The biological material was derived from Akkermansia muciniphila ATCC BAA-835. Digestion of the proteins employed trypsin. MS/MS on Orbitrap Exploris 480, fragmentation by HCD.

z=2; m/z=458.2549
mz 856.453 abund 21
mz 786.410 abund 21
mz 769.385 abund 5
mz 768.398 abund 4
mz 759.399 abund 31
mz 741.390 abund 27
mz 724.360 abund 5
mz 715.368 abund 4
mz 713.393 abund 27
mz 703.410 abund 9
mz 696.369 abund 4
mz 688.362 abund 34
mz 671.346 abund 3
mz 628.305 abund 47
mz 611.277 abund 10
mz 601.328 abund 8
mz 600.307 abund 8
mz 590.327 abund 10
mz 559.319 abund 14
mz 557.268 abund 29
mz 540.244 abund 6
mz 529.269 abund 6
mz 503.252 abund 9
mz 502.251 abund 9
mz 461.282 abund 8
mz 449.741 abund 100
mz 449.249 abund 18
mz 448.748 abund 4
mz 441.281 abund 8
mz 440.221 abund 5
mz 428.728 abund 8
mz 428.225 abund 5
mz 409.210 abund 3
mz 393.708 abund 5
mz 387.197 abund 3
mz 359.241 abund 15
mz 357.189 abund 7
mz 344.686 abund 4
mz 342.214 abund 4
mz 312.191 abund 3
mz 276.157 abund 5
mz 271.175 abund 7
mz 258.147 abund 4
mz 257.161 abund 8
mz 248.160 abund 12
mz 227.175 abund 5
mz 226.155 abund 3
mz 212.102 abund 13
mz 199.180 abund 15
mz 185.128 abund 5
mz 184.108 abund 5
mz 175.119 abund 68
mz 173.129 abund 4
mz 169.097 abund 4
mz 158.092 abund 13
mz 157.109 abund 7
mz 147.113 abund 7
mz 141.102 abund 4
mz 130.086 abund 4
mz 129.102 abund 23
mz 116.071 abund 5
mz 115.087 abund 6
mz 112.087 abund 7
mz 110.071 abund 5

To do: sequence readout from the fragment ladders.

From precursor m/z 458.2549 and charge 2+, the neutral mass comes to 914.495 Da.

y-ion series, C-terminus onward, starting at 19.018 (water plus a proton):
y1 175.119: +156.101 = R
y3 359.241: +184.122 = a gap (could be A + L/I, in either order)
y5 559.319: +200.078 = a gap (could be A + E, or C + P, in either order)
y6 688.362: +129.043 = E
y7 759.399: +71.037 = A
Going from the last y ion to the whole peptide (MH+): 156.10 = R

Series: b; read from: N-terminus; start: a proton (1.007):
b(n) 357.189: +356.182 = an unresolved gap
b(n) 428.225: +71.036 = A
b(n) 557.268: +129.043 = E
b(n) 628.305: +71.037 = A
b(n) 741.390: +113.085 = L/I
Remaining mass between the last b ion and MH+ - H2O: 156.10 = R

The matched sequence, RAEAEAIR, has a theoretical mass of 914.493 Da. The masses do not tell L from I, so that choice is not read from the ladders.

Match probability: 0.99
What each peak is: Imm-R-NH3 112.087, y1-H2O 157.109, y1-NH3 158.092, y1 175.119, int AI 185.128, y2-NH3 271.175, y3-NH3 342.214, y6++ 344.686, b3 357.189, y3 359.241, b4 428.225, precursor-H2O++ 449.249, precursor-NH3++ 449.741, a5 529.269, b5-NH3 540.244, b5 557.268, y5 559.319, a6 600.307, b6-NH3 611.277, b6 628.305, y6 688.362, a7 713.393, b7-NH3 724.360, b7 741.390, y7 759.399